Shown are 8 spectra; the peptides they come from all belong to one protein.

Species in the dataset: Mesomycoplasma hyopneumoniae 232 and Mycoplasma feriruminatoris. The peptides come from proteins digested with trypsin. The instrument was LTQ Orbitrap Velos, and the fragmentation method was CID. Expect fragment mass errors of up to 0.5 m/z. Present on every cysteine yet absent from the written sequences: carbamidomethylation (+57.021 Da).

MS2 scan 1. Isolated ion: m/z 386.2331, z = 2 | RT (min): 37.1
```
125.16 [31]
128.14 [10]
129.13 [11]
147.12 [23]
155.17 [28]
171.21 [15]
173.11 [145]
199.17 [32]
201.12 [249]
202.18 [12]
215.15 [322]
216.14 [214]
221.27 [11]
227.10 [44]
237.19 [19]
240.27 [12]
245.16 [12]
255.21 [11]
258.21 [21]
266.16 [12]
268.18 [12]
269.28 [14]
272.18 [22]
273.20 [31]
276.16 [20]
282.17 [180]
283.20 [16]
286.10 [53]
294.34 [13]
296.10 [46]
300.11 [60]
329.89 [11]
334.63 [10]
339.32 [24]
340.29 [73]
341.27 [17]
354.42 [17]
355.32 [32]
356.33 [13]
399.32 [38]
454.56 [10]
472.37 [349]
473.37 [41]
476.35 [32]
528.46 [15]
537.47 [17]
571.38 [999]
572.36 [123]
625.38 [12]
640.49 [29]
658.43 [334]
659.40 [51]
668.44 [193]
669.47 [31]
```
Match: LSVVPEK
Reliability: secure, 99%
Peak identities: 147.12: y1 | 173.11: a2 | 201.12: b2 | 258.21: y2-18 | 272.18: a3 | 276.16: y2 | 282.17: b3-18 | 300.11: b3 | 355.32: y3-18 | 399.32: b4 | 472.37: y4 | 473.37: y4 isotope | 571.38: y5 | 572.36: y5 isotope | 640.49: y6-18 | 658.43: y6 | 659.40: y6 isotope

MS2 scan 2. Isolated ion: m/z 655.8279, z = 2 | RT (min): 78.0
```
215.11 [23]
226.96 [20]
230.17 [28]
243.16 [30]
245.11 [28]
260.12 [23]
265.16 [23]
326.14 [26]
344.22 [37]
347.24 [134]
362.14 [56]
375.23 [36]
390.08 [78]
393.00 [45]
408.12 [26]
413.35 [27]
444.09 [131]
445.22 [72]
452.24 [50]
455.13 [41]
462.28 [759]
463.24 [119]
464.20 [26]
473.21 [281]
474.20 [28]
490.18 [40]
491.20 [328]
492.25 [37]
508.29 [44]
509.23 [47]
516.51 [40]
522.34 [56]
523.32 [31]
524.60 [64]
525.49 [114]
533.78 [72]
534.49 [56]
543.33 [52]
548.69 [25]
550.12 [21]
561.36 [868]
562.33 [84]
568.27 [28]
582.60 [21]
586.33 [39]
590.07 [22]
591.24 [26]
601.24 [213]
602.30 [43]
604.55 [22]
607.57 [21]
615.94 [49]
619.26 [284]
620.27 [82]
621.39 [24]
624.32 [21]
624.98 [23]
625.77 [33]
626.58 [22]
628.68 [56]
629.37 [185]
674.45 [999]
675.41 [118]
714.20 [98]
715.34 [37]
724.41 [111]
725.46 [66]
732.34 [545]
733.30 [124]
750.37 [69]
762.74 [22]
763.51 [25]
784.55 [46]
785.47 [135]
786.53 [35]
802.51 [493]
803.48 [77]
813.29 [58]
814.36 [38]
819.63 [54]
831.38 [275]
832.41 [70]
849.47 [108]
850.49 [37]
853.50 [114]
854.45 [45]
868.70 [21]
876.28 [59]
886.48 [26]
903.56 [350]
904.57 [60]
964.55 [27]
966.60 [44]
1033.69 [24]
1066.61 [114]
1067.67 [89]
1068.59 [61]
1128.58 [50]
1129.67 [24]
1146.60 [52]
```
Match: EDYTQLVDSIK
Reliability: secure, 99%
Peak identities: 243.16: y2-17 | 245.11: b2 | 347.24: y3 | 390.08: b3-18 | 408.12: b3 | 462.28: y4 | 463.24: y4 isotope | 491.20: b4-18 | 492.25: b4-18 isotope | 509.23: b4 | 543.33: y5-18 | 561.36: y5 | 562.33: y5 isotope | 619.26: b5-18 | 674.45: y6 | 675.41: y6 isotope | 732.34: b6-18 | 750.37: b6 | 784.55: y7-18 | 785.47: y7-17 | 786.53: y7-17 isotope | 802.51: y7 | 803.48: y7 isotope | 831.38: b7-18 | 849.47: b7 | 850.49: b7 isotope | 886.48: y8-17 | 903.56: y8 | 904.57: y8 isotope | 964.55: b8 | 1066.61: y9 | 1067.67: y9 isotope | 1146.60: b10-18

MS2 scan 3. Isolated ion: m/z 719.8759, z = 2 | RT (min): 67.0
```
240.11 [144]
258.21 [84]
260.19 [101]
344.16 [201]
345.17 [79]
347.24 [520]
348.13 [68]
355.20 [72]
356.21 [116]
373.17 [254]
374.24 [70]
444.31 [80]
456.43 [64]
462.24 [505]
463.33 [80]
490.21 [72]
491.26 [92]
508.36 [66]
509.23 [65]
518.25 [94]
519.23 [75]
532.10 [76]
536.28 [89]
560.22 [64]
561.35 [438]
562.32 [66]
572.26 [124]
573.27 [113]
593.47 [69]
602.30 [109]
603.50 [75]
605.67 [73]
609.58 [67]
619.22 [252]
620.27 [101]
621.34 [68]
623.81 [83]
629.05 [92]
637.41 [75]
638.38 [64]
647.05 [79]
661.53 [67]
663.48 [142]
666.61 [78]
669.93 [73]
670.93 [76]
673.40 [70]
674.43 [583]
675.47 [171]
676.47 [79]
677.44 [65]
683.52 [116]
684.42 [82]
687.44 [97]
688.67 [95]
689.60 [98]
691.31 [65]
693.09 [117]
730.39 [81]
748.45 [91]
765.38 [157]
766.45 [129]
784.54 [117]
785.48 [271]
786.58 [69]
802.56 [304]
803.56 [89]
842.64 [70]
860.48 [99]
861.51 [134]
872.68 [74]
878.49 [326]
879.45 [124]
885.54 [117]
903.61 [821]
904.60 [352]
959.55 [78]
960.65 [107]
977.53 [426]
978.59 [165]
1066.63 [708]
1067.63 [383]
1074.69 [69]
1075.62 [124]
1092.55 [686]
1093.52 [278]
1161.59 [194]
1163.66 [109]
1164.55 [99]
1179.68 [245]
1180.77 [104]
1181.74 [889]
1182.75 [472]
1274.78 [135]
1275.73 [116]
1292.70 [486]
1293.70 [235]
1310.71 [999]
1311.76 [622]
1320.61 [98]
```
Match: KEDYTQLVDSIK
Reliability: secure, 99%
Peak identities: 240.11: b2-18 | 258.21: b2 | 260.19: y2 | 347.24: y3 | 355.20: b3-18 | 356.21: b3-17 | 373.17: b3 | 374.24: b3 isotope | 444.31: y4-18 | 462.24: y4 | 463.33: y4 isotope | 508.36: a4 | 518.25: b4-18 | 536.28: b4 | 561.35: y5 | 562.32: y5 isotope | 637.41: b5 | 674.43: y6 | 675.47: y6 isotope | 748.45: b6-17 | 765.38: b6 | 784.54: y7-18 | 785.48: y7-17 | 786.58: y7-17 isotope | 802.56: y7 | 803.56: y7 isotope | 860.48: b7-18 | 861.51: b7-17 | 878.49: b7 | 879.45: b7 isotope | 885.54: y8-18 | 903.61: y8 | 904.60: y8 isotope | 959.55: b8-18 | 977.53: b8 | 978.59: b8 isotope | 1066.63: y9 | 1067.63: y9 isotope | 1074.69: b9-18 | 1075.62: b9-17 | 1092.55: b9 | 1093.52: b9 isotope | 1161.59: b10-18 | 1163.66: y10-18 | 1164.55: y10-18 isotope | 1179.68: b10 | 1180.77: b10 isotope | 1181.74: y10 | 1182.75: y10 isotope | 1292.70: b11 | 1310.71: y11 | 1311.76: y11 isotope

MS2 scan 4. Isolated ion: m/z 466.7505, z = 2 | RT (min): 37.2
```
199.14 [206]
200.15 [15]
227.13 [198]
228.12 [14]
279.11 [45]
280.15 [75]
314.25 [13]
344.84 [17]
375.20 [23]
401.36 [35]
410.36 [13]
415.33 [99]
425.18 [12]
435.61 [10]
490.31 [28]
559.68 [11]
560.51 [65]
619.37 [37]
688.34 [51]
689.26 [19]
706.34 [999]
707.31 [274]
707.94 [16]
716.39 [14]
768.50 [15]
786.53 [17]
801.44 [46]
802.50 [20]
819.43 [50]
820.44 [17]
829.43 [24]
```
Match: LLSEDVEK
Reliability: secure, 99%
Peak identities: 199.14: a2 | 227.13: b2 | 314.25: b3 | 375.20: y3 | 401.36: y7-18^2+ | 415.33: a4 | 490.31: y4 | 619.37: y5 | 688.34: y6-18 | 706.34: y6 | 707.31: y6 isotope | 801.44: y7-18 | 802.50: y7-18 isotope | 819.43: y7 | 820.44: y7 isotope

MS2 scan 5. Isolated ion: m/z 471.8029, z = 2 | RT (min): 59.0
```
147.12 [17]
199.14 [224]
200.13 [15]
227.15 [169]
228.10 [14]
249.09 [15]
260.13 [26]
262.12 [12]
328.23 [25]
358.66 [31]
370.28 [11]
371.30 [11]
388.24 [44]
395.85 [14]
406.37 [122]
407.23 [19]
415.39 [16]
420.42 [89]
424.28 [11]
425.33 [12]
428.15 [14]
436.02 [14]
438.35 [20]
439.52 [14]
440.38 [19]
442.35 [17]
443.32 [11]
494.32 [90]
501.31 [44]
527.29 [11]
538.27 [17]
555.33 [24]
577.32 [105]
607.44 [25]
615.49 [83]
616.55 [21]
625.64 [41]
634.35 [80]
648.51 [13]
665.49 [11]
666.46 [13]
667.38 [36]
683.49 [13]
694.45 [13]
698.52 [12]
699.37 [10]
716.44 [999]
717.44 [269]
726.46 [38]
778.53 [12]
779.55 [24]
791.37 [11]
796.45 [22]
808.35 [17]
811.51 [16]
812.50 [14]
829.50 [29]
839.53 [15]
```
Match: LITNIQLK
Reliability: secure, 99%
Peak identities: 199.14: a2 | 227.15: b2 | 260.13: y2 | 328.23: b3 | 358.66: y6^2+ | 388.24: y3 | 406.37: y7-18^2+ | 501.31: y4 | 555.33: b5 | 615.49: y5 | 616.55: y5 isotope | 716.44: y6 | 717.44: y6 isotope | 779.55: b7-17 | 796.45: b7 | 829.50: y7

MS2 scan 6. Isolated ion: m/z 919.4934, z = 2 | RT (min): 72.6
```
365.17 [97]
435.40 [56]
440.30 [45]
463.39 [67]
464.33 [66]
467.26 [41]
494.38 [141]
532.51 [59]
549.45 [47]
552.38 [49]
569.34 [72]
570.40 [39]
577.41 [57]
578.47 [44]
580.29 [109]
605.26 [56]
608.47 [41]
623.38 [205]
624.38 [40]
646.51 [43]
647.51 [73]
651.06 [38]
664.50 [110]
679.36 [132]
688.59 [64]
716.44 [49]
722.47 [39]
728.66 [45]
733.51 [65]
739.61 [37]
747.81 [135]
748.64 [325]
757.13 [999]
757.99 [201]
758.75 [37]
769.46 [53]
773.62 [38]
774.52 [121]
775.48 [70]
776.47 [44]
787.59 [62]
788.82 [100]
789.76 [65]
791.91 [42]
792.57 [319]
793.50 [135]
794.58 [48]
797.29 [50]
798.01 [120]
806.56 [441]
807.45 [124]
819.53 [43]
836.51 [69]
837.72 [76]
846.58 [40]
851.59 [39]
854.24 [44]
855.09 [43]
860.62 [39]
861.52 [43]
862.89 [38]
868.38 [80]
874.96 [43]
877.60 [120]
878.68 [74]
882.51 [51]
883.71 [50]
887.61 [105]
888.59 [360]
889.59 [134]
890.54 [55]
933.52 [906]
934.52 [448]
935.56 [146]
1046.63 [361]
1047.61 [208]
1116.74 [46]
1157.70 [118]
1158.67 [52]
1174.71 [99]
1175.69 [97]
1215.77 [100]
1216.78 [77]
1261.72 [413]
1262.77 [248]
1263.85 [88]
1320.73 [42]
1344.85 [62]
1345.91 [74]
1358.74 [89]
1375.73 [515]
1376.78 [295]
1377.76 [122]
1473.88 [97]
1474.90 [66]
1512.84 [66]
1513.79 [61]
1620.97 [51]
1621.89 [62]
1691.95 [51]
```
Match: LLVHNSQLPNVEEFAK
Reliability: secure, 99%
Peak identities: 365.17: y3 | 435.40: a4 | 463.39: b4 | 467.26: y8^2+ | 494.38: y4 | 549.45: a5 | 577.41: b5 | 623.38: y5 | 624.38: y5 isotope | 646.51: b6-18 | 647.51: b6-17 | 664.50: b6 | 688.59: y12^2+ | 722.47: y6 | 757.13: y13^2+ | 774.52: b7-18 | 792.57: b7 | 793.50: b7 isotope | 806.56: y14^2+ | 819.53: y7-17 | 836.51: y7 | 877.60: a8 | 887.61: b8-18 | 888.59: b8-17 | 889.59: b8-17 isotope | 933.52: y8 | 934.52: y8 isotope | 1046.63: y9 | 1047.61: y9 isotope | 1116.74: b10 | 1157.70: y10-17 | 1158.67: y10-17 isotope | 1174.71: y10 | 1215.77: b11 | 1216.78: b11 isotope | 1261.72: y11 | 1262.77: y11 isotope | 1344.85: b12 | 1358.74: y12-17 | 1375.73: y12 | 1376.78: y12 isotope | 1473.88: b13 | 1474.90: b13 isotope | 1512.84: y13 | 1513.79: y13 isotope | 1620.97: b14 | 1621.89: b14 isotope | 1691.95: b15

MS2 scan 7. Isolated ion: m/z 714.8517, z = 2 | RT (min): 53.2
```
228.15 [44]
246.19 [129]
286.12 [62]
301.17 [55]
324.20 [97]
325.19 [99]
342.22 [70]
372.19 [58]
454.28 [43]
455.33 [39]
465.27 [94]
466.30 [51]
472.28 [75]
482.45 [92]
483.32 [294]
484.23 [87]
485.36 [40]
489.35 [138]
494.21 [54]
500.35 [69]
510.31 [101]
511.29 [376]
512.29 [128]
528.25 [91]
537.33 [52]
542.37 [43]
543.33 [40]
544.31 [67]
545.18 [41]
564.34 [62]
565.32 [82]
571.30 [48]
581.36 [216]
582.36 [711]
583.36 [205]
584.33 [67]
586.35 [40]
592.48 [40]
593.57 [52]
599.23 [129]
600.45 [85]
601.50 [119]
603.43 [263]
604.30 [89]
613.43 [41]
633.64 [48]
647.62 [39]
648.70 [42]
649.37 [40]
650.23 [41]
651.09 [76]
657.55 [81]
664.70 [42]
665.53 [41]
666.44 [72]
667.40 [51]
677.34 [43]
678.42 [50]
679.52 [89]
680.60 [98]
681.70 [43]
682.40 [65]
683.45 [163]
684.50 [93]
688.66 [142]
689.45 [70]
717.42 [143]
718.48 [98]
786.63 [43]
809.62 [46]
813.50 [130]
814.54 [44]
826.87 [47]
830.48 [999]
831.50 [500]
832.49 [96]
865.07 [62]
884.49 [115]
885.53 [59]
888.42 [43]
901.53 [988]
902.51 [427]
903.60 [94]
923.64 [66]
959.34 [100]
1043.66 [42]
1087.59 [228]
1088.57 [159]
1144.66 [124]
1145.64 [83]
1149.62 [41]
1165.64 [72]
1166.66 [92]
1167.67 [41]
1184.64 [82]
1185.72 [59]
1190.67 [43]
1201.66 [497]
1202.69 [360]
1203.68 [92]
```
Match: QVNWAINNNEAR
Reliability: secure, 99%
Peak identities: 246.19: y2 | 324.20: b3-18 | 325.19: b3-17 | 342.22: b3 | 472.28: y4-17 | 489.35: y4 | 500.35: a4 | 510.31: b4-18 | 511.29: b4-17 | 512.29: b4-17 isotope | 528.25: b4 | 544.31: y9^2+ | 571.30: a5 | 581.36: b5-18 | 582.36: b5-17 | 583.36: b5-17 isotope | 586.35: y5-17 | 599.23: b5 | 601.50: y10^2+ | 603.43: y5 | 604.30: y5 isotope | 717.42: y6 | 813.50: y7-17 | 814.54: y7-17 isotope | 830.48: y7 | 831.50: y7 isotope | 884.49: y8-17 | 885.53: y8-17 isotope | 901.53: y8 | 902.51: y8 isotope | 1087.59: y9 | 1088.57: y9 isotope | 1165.64: b10-18 | 1166.66: b10-17 | 1167.67: b10-17 isotope | 1184.64: y10-17 | 1185.72: y10-17 isotope | 1201.66: y10 | 1202.69: y10 isotope

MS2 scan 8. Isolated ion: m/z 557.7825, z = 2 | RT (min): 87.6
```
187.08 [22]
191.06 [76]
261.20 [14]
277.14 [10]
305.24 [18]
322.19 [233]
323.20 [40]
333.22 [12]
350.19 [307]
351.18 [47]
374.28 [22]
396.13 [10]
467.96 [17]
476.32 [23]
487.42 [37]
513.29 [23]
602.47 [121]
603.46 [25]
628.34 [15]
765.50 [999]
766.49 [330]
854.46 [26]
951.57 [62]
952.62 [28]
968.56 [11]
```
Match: YWYDLLNK
Reliability: secure, 99%
Peak identities: 261.20: y2 | 322.19: a2 | 350.19: b2 | 351.18: b2 isotope | 374.28: y3 | 476.32: y7^2+ | 487.42: y4 | 513.29: b3 | 602.47: y5 | 603.46: y5 isotope | 628.34: b4 | 765.50: y6 | 766.49: y6 isotope | 854.46: b6 | 968.56: b7

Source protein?
Uncharacterized protein (mhp385, Q600R9, Mesomycoplasma hyopneumoniae).

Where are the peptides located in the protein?
LITNIQLK (62-69), QVNWAINNNEAR (219-230), LLVHNSQLPNVEEFAK (541-556), LSVVPEK (557-563), YWYDLLNK (600-607), LLSEDVEK (821-828), KEDYTQLVDSIK (847-858), EDYTQLVDSIK (848-858).

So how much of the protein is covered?
The covered part amounts to 71 of 988 residues (7%).